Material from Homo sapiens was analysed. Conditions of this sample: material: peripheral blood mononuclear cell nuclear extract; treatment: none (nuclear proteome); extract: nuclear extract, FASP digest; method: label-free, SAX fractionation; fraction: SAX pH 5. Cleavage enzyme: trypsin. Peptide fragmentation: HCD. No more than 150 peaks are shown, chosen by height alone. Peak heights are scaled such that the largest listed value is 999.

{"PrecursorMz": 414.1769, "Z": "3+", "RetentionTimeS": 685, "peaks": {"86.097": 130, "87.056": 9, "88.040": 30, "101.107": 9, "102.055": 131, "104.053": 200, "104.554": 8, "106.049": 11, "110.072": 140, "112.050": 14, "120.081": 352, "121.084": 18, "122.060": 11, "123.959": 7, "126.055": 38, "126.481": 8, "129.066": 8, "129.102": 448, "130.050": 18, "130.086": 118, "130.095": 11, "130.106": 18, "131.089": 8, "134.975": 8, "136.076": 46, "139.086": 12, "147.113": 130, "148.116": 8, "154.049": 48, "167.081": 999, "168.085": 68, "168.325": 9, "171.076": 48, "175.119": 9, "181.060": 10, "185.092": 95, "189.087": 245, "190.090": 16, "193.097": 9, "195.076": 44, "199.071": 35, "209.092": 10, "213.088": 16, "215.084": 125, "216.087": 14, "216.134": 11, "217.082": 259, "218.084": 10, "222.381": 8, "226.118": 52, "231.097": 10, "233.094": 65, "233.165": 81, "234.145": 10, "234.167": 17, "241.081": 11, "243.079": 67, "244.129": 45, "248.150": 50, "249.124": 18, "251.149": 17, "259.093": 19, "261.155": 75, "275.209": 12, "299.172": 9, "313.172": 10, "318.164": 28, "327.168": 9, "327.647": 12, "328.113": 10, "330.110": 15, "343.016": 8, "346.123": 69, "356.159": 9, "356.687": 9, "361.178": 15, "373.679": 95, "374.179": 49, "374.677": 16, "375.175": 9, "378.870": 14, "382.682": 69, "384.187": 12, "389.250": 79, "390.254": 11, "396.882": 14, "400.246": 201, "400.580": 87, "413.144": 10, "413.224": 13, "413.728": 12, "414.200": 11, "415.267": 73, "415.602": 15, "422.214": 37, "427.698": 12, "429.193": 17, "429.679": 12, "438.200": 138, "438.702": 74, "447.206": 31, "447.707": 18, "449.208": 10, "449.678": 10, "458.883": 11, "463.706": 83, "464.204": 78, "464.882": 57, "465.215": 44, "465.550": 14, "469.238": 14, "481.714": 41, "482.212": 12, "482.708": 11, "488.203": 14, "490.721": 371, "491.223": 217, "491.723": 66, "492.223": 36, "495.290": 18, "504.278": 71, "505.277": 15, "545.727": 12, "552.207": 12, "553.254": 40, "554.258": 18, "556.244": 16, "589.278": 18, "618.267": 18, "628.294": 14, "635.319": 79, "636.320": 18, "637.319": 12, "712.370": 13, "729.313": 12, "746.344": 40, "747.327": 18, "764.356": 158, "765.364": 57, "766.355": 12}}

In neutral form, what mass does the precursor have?
1239.509 Da; that is (m/z − 1.00728) times 3.

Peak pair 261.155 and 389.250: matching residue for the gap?
A difference of 128.095 is observed; it matches lysine (K), residue mass 128.095.

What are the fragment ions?
mz,ion
147.113,y1 +K
261.155,y2 +N
389.250,y3 +K
504.278,y4 +D
635.319,y5 +M
318.164,y5++
764.356,y6 +E
382.682,y6++
447.206,y7++ +E
490.721,y8++ +S
556.244,y9++ +M
129.102,y1-H2O
130.086,y1-NH3
244.129,y2-NH3
746.344,y6-H2O
747.327,y6-NH3
373.679,y6-H2O++
438.200,y7-H2O++
481.714,y8-H2O++
243.079,b2-H2O
330.110,b3-H2O
102.055,a1
233.094,a2
328.113,internal SEE-H2O
346.123,internal SEE
87.056,immonium N
88.040,immonium D
101.107,immonium K
104.053,immonium M
131.089,y1-NH3 M+1
148.116,y1 M+1
374.179,y6-H2O++ M+1
374.677,y6-H2O++ M+2
390.254,y3 M+1
438.702,y7-H2O++ M+1
447.707,y7++ M+1
482.212,y8-H2O++ M+1
491.223,y8++ M+1
491.723,y8++ M+2
492.223,y8++ M+3
505.277,y4 M+1
636.320,y5 M+1
637.319,y5 M+2
765.364,y6 M+1

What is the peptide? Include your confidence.
  EMSEEMDKNK | 0.99

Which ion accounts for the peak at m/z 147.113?
The ion y1 gives the peak at m/z 147.113; it corresponds to the last residue (K), charge 1+.